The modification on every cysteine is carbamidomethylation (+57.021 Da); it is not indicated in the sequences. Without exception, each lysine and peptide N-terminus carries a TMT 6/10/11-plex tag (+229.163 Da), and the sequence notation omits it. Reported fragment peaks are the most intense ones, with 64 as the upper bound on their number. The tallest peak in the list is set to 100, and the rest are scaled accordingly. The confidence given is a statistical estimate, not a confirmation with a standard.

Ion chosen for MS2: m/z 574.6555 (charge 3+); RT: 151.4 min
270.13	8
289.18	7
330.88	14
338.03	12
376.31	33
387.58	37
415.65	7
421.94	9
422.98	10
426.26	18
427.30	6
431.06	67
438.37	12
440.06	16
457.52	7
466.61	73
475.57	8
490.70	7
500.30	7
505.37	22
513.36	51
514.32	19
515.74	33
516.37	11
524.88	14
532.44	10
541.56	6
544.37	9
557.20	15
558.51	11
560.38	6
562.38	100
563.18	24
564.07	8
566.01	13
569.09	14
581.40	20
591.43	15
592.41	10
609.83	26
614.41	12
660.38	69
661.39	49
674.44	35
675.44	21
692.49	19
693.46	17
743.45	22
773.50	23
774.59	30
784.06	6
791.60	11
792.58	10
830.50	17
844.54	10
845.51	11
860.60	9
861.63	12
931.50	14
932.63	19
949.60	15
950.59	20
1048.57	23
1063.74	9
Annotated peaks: 289.18 -> y2, 426.26 -> y3, 513.36 -> y4, 660.38 -> y5, 330.88 -> y5²⁺, 773.50 -> y6, 387.58 -> y6²⁺, 844.54 -> y7, 422.98 -> y7²⁺, 931.50 -> y8, 515.74 -> y9²⁺, 415.65 -> y11³⁺, 591.43 -> b3, 692.49 -> b4, 791.60 -> b5, 440.06 -> b6²⁺, 949.60 -> b7, 475.57 -> b7²⁺, 774.59 -> b12²⁺, 457.52 -> y8-H2O²⁺, 674.44 -> b4-H2O, 860.60 -> b6-H2O, 431.06 -> b6-H2O²⁺, 466.61 -> y8²⁺ or b7-H2O²⁺, 427.30 -> y3 M+1, 514.32 -> y4 M+1
Peptide: TFITVSALFSHNR
Confidence: 99%
Modified residues: only the fixed ones
Error: -1.0 ppm
Intensity explained: 49%
Cleavages seen: 11 of 12
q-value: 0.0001
Neutral mass: 1720.945 Da
Stretches of unproven order: T1-F2

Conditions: Material from Homo sapiens was analysed. The sample: run type: fraction series; strain: Jurkat; material: cells; health: T-cell acute lymphoblastic leukemia cell line; time: 4 hours; tmt channels: vehicle (DMSO) x3, ALV1 1 µM, ALV2 1 µM; fraction: 10. The proteins had been digested by trypsin. Spectra were acquired by CID fragmentation; the instrument was Orbitrap Fusion Lumos. Fragment tolerance: 0.5 m/z.